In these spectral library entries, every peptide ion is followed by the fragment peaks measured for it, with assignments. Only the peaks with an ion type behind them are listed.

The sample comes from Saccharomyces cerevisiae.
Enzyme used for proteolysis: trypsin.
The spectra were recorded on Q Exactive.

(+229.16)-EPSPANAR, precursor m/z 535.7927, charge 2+
[
(112.087, 7) "imm(R-NH3)"
(141.102, 3) "internal PA-CO"
(157.097, 4) "internal PS-CO"
(157.109, 1) "y1-H2O"
(158.093, 13) "y1-NH3"
(167.082, 3) "internal PS-H2O"
(169.097, 4) "internal PA"
(175.119, 36) "y1"
(185.092, 5) "internal PS"
(186.088, 4) "internal AN"
(229.130, 5) "y2-NH3"
(230.171, 52) "cleaved tag"
(238.119, 2) "internal SPA-H2O"
(246.157, 5) "y2"
(256.130, 1) "internal SPA"
(264.648, 2) "y5^2+"
(282.145, 1) "internal PSP"
(283.141, 11) "internal PAN"
(331.218, 38) "a1"
(343.173, 8) "y3-NH3"
(353.182, 5) "internal PSPA"
(354.178, 7) "internal PANA"
(359.213, 43) "b1"
(360.200, 2) "y3"
(370.173, 2) "internal SPAN"
(431.237, 2) "y4"
(456.265, 4) "b2"
(467.225, 4) "internal PSPAN"
(511.263, 14) "y5-NH3"
(515.304, 7) "a3"
(525.288, 11) "b3-H2O"
(526.789, 3) "precursor-H2O^2+"
(528.289, 10) "y5"
(538.261, 3) "internal PSPANA"
(543.298, 35) "b3"
(598.296, 2) "y6-NH3"
(615.322, 5) "y6"
(683.394, 7) "a5"
(694.365, 4) "y7-H2O"
(695.348, 10) "y7-NH3"
(711.388, 15) "b5"
(712.375, 100) "y7"
(797.437, 4) "a6"
(825.431, 12) "b6"
(868.475, 2) "a7"
(896.476, 2) "b7"
]
Confidence: secure

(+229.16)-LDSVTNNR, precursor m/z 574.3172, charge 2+
[
(112.087, 8) "imm(R-NH3)"
(158.093, 12) "y1-NH3"
(175.119, 40) "y1"
(230.171, 100) "cleaved tag"
(272.136, 5) "y2-NH3"
(315.260, 5) "a1"
(343.255, 7) "b1"
(386.180, 2) "y3-NH3"
(458.282, 12) "b2"
(487.228, 2) "y4-NH3"
(517.320, 2) "a3"
(545.314, 19) "b3"
(565.310, 2) "precursor-H2O^2+"
(616.388, 6) "a4"
(644.384, 10) "b4"
(690.355, 20) "y6"
(727.420, 2) "b5-H2O"
(805.381, 6) "y7"
(859.473, 4) "b6"
]
Confidence: secure

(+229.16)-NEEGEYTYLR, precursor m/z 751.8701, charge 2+
[
(112.087, 6) "imm(R-NH3)"
(136.076, 71) "imm(Y)"
(158.093, 14) "y1-NH3"
(175.119, 67) "y1"
(230.171, 100) "cleaved tag"
(271.177, 13) "y2-NH3"
(288.204, 6) "y2"
(316.115, 3) "internal EEG"
(316.219, 7) "a1"
(344.214, 20) "b1"
(434.239, 6) "y3-NH3"
(445.261, 9) "a2"
(451.268, 6) "y3"
(473.257, 13) "b2"
(552.316, 4) "y4"
(574.306, 4) "a3"
(585.270, 3) "b3-NH3"
(602.299, 14) "b3"
(659.320, 12) "b4"
(715.380, 11) "y5"
(760.369, 11) "a5"
(788.364, 45) "b5"
(901.442, 15) "y7"
(902.446, 16) "y7 13C"
(923.435, 6) "a6"
(951.427, 13) "b6"
(1024.480, 3) "a7"
(1030.487, 7) "y8"
(1034.465, 7) "b7-H2O"
(1052.476, 11) "b7"
(1159.527, 3) "y9"
(1215.542, 4) "b8"
]
Confidence: secure

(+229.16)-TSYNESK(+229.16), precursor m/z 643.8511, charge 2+
[
(136.076, 4) "imm(Y)"
(230.171, 100) "cleaved tag"
(303.224, 13) "a1"
(331.219, 19) "b1"
(376.276, 19) "y1"
(390.256, 7) "a2"
(400.240, 5) "b2-H2O"
(418.251, 17) "b2"
(463.308, 27) "y2"
(553.319, 9) "a3"
(563.304, 3) "b3-H2O"
(574.341, 4) "y3-H2O"
(581.315, 10) "b3"
(592.351, 13) "y3"
(634.848, 8) "precursor-H2O^2+"
(635.341, 6) "precursor-NH3^2+"
(667.362, 5) "a4"
(689.368, 3) "y4-NH3"
(695.358, 18) "b4"
(706.394, 19) "y4"
(796.404, 13) "a5"
(824.401, 18) "b5"
(869.458, 9) "y5"
(883.435, 3) "a6"
(893.419, 1) "b6-H2O"
(911.434, 9) "b6"
(938.477, 2) "y6-H2O"
(956.490, 19) "y6"
]
Confidence: secure

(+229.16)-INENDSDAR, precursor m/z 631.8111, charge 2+
[
(112.087, 7) "imm(R-NH3)"
(157.109, 2) "y1-H2O"
(158.093, 18) "y1-NH3"
(175.119, 39) "y1"
(187.072, 3) "internal DA"
(203.067, 2) "internal DS"
(216.098, 2) "y4-NH3^2+"
(228.146, 2) "y2-H2O"
(229.130, 9) "y2-NH3"
(230.171, 67) "cleaved tag"
(244.094, 3) "internal NE"
(246.157, 100) "y2"
(315.260, 14) "a1"
(343.255, 13) "b1"
(344.157, 3) "y3-NH3"
(429.304, 2) "a2"
(431.190, 2) "y4-NH3"
(448.216, 14) "y4"
(457.298, 10) "b2"
(558.346, 4) "a3"
(586.343, 9) "b3"
(660.262, 2) "y6-NH3"
(677.286, 7) "y6"
(700.385, 5) "b4"
(798.383, 2) "b5-NH3"
(806.330, 3) "y7"
(815.410, 18) "b5"
(902.447, 2) "b6"
(903.349, 2) "y8-NH3"
(920.373, 7) "y8"
(999.459, 2) "b7-H2O"
(1000.445, 5) "b7-NH3"
(1017.471, 23) "b7"
]
Confidence: secure

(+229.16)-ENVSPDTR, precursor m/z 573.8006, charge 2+
[
(112.087, 4) "imm(R-NH3)"
(157.109, 1) "y1-H2O"
(158.093, 8) "y1-NH3"
(175.119, 19) "y1"
(185.093, 2) "internal SP"
(213.087, 4) "internal PD"
(214.119, 2) "internal NV"
(230.171, 29) "cleaved tag"
(258.157, 2) "y2-H2O"
(259.141, 10) "y2-NH3"
(276.167, 100) "y2"
(300.120, 1) "internal SPD"
(314.135, 2) "internal PDT"
(331.219, 6) "a1"
(359.214, 11) "b1"
(374.168, 2) "y3-NH3"
(445.262, 3) "a2"
(471.221, 5) "y4-NH3"
(473.257, 20) "b2"
(488.247, 2) "y4"
(544.331, 14) "a3"
(558.253, 2) "y5-NH3"
(631.363, 4) "a4"
(641.347, 3) "b4-H2O"
(659.357, 19) "b4"
(674.345, 1) "y6"
(788.391, 5) "y7"
(854.413, 3) "b6-NH3"
(871.437, 29) "b6"
]
Confidence: probable